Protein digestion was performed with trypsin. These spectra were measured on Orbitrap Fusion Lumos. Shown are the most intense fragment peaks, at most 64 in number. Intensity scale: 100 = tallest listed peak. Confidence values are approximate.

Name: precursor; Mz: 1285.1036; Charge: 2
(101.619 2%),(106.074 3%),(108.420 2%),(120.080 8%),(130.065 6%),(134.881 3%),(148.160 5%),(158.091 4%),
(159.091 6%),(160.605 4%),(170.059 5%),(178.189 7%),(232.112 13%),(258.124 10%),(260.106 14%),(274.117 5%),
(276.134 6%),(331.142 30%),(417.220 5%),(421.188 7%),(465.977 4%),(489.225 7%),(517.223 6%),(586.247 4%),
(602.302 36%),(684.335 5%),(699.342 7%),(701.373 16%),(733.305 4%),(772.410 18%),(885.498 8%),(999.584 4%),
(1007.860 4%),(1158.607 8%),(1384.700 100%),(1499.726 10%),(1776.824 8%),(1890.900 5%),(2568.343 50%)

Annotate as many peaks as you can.
417.220 y4
602.302 y6 +GQ
701.373 y7 +V
772.410 y8 +A
885.498 y9 +L
1158.607 y11 +C[Carbamidomethyl]L
1384.700 y13 +PE
1499.726 y14 +D
1776.824 y16 +NY
260.106 b2 +C[Carbamidomethyl]V
331.142 b3 +A
517.223 b4 +W
158.091 y1-NH3
684.335 y7-NH3
232.112 a2
489.225 a4
258.124 int(AW)
421.188 int(AWY)
159.091 W immonium

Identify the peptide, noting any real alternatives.
C[Carbamidomethyl]VAWYLNYDPEC[Carbamidomethyl]LLAVGQANGR
How sure: 0.99